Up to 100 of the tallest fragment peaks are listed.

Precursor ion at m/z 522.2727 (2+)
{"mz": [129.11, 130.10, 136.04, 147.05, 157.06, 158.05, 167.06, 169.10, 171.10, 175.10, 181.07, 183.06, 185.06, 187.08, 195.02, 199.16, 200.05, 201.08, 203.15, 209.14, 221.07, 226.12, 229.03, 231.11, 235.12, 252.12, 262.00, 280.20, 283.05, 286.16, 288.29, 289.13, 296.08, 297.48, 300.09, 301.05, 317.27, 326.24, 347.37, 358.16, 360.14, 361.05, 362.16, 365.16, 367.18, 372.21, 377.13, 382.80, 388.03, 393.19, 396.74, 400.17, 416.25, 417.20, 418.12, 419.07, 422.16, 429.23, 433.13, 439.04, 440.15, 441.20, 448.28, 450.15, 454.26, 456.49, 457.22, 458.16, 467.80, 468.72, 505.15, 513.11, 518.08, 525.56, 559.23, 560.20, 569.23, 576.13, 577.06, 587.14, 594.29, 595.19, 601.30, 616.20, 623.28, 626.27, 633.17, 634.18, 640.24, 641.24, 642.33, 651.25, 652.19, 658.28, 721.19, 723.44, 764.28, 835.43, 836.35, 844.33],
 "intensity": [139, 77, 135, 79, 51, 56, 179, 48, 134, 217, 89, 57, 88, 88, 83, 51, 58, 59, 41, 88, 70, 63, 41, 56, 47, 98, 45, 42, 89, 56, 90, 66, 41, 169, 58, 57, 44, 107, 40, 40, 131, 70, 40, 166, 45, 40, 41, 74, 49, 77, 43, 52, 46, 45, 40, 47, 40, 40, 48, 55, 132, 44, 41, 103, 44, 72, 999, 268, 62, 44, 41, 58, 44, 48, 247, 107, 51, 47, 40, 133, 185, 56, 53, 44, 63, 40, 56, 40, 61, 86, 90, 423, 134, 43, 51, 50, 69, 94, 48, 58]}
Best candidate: (-17.03)-QPALGHPGQR (very strong, 99%)
Modifications: ammonia loss on the N-terminus
Precursor error: +0.0 ppm
Intensity explained: 48%
Bonds covered: 7 of 9
Source protein: Tight junction protein ZO-1 (Tjp1, A0A0G2K2P5)
Taxon: Rattus norvegicus
Neutral mass: 1042.531 Da
Peak assignments: y1-H2O = 157.06, y1-NH3 = 158.05, y1 = 175.10, a2 = 181.07, b2 = 209.14, a3 = 252.12, b3-H2O = 262.00, y6++ = 326.24, y3 = 360.14, a4 = 365.16, b4 = 393.19, b5-NH3 = 433.13, y4-NH3 = 440.15, y4-NH3 M+1 = 441.20, b5 = 450.15, y4 = 457.22, y4 M+1 = 458.16, a6 = 559.23, b6-H2O = 569.23, b6 = 587.14, y5 = 594.29, y5 M+1 = 595.19, y6 = 651.25, y6 M+1 = 652.19, y7 = 764.28, y8 = 835.43, y8 M+1 = 836.35

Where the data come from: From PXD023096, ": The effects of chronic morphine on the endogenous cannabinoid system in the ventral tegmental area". The sample was prepared from Rattus norvegicus. Experimental condition: strain: Sprague Dawley; material: ventral tegmental area tissue; extract: RIPA lysate, SDS-PAGE in-gel trypsin digest. The measurements were made on Orbitrap Fusion Lumos. Fragments were measured at unit resolution, so match them within 0.5 m/z.